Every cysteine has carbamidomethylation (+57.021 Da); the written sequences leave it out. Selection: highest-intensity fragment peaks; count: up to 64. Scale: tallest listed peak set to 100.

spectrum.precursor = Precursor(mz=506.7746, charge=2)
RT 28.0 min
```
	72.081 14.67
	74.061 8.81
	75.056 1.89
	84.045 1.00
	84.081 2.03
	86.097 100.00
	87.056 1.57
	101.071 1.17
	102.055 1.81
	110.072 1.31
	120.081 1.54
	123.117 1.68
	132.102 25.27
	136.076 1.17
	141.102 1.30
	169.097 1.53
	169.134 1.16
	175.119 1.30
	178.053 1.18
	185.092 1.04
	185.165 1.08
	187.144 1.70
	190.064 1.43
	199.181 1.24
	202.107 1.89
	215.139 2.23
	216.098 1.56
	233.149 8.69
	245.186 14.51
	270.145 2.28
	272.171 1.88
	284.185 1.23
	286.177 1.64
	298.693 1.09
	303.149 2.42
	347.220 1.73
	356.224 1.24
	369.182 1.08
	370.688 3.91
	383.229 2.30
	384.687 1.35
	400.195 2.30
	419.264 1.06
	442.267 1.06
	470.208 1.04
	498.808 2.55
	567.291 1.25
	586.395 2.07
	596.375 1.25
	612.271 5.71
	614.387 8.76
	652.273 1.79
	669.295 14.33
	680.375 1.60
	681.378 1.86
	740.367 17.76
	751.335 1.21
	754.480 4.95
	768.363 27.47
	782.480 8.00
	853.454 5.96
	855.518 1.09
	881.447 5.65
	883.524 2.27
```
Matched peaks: 132.10 y1 +L, 245.19 y2 +L, 400.20 b3 +NER, 612.27 b5 +PD, 669.30 b6 +G, 768.36 b7 +V, 384.69 b7(2+), 881.45 b8 +L, 652.27 b6-NH3, 751.34 b7-NH3, 87.06 a1, 216.10 a2, 740.37 a7, 853.45 a8, 72.08 V immonium, 84.05 E-H2O immonium, 86.10 L/I immonium, 102.06 E immonium
Ranked matches:
#1 NERPDGVLL (confidence 0.95)
Molecular formula: C43H73N13O15
Bonds covered: 5 of 8
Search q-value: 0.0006
From protein: Multifunctional protein CAD (CAD, P27708)
Species: Homo sapiens
Cleavage: one end was not made by the enzyme

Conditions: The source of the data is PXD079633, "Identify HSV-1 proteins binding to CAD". The sample material stems from Homo sapiens. Conditions of this sample: strain: HEK293T; material: cell lysate; genotype: overexpression of Flag-tagged CAD; treatment: HSV-1 infection. The protease here was trypsin. Fragmentation by HCD; spectra measured on Q Exactive.